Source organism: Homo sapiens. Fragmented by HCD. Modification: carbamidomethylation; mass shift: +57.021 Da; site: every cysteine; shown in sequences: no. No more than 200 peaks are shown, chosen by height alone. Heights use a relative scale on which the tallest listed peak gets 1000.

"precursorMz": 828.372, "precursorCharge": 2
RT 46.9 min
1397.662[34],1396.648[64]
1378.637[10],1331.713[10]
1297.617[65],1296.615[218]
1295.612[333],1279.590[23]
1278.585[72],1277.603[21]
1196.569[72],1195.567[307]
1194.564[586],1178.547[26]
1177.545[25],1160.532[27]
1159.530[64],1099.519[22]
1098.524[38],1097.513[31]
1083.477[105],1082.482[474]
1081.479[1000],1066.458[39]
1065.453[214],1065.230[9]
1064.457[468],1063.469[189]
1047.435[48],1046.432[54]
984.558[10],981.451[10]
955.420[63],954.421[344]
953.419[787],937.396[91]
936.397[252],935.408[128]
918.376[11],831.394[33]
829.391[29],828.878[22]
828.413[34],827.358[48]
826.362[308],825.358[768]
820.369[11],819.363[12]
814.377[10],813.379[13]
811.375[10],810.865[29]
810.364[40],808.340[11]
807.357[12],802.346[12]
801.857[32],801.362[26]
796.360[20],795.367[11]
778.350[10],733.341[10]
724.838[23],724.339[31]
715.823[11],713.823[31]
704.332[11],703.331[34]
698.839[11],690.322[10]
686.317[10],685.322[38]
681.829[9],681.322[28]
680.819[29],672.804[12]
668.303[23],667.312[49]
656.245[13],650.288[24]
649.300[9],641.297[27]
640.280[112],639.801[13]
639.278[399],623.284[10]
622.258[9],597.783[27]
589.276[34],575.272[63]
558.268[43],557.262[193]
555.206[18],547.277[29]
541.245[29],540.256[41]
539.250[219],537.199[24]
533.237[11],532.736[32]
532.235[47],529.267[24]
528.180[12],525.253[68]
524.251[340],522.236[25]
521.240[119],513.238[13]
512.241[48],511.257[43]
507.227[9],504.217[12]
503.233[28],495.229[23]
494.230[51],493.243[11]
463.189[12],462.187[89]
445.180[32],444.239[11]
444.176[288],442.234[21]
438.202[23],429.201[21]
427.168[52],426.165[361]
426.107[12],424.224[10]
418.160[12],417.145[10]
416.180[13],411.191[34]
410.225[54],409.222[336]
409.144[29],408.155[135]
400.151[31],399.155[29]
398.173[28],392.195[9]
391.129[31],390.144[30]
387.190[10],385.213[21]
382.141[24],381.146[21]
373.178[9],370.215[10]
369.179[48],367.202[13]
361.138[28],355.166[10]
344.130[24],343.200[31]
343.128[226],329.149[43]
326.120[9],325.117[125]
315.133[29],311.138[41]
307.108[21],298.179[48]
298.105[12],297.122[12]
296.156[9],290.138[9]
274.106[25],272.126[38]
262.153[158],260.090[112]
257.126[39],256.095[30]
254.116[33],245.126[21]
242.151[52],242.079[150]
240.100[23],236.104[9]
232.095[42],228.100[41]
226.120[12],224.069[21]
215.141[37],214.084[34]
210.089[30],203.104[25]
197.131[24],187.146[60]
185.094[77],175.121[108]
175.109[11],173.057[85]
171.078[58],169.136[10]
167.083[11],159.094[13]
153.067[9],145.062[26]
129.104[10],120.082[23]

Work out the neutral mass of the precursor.
It comes to 1654.729 Da, via (m/z − 1.00728) × 2.

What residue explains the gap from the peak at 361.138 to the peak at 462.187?
Gap 101.049: threonine (T), residue mass 101.048.

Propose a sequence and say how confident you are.
DGSTTLQQWDDFSR
Confidence: confident, 99%

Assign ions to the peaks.
immonium F	120.082
a(2)	145.062
immonium W	159.094
b(2)	173.057
int. TT-CO	175.109
y(1)	175.121
int. TT-H2O	185.094
int. TL-CO	187.146
int. TL-H2O	197.131
int. TT	203.104
int. TL	215.141
a(3)	232.095
b(3)-H2O	242.079
int. LQ	242.151
y(2)-NH3	245.126
int. QQ	257.126
b(3)	260.090
y(2)	262.153
int. STT-H2O	272.126
int. STT	290.138
b(4)-H2O	343.128
int. TLQ	343.200
b(4)-H2O isotope	344.130
b(4)	361.138
y(3)-NH3	392.195
y(3)	409.222
y(3) isotope	410.225
int. WDD	417.145
b(5)-H2O	444.176
b(5)-H2O isotope	445.180
b(5)	462.187
b(5) isotope	463.189
y(4)-NH3	507.227
y(4)	524.251
y(4) isotope	525.253
y(8)-H2O++	532.235
y(8)-H2O++ isotope	532.736
y(8)-H2O++ 2nd isotope	533.237
y(8)++	541.245
a(6)	547.277
b(6)-H2O	557.262
b(6)-H2O isotope	558.268
b(6)	575.272
y(9)-NH3++	589.276
y(9)++	597.783
y(5)-NH3	622.258
y(5)	639.278
y(10)-NH3++	639.801
y(5) isotope	640.280
b(7)-H2O	685.322
y(11)-NH3++	690.322
y(11)++	698.839
b(7)	703.331
b(7) isotope	704.332
y(12)-H2O++	733.341
y(6)-NH3	808.340
b(8)-H2O	813.379
b(8)-H2O isotope	814.377
precursor-H2O++	819.363
y(6)	825.358
y(6) isotope	826.362
b(8)	831.394
y(7)-H2O	935.408
y(7)-NH3	936.397
y(7)-NH3 isotope	937.396
y(7)	953.419
y(7) isotope	954.421
y(7) 2nd isotope	955.420
y(8)-H2O	1063.469
y(8)-NH3	1064.457
y(8)-NH3 isotope	1065.453
y(8)-NH3 2nd isotope	1066.458
y(8)	1081.479
y(8) isotope	1082.482
y(8) 2nd isotope	1083.477
y(9)-NH3	1177.545
y(9)-NH3 isotope	1178.547
y(9)	1194.564
y(9) isotope	1195.567
y(9) 2nd isotope	1196.569
y(10)-H2O	1277.603
y(10)-NH3	1278.585
y(10)-NH3 isotope	1279.590
y(10)	1295.612
y(10) isotope	1296.615
y(10) 2nd isotope	1297.617

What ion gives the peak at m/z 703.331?
m/z 703.331 is assigned as b(7), that is, the first 7 residues (DGSTTLQ), charge 1+.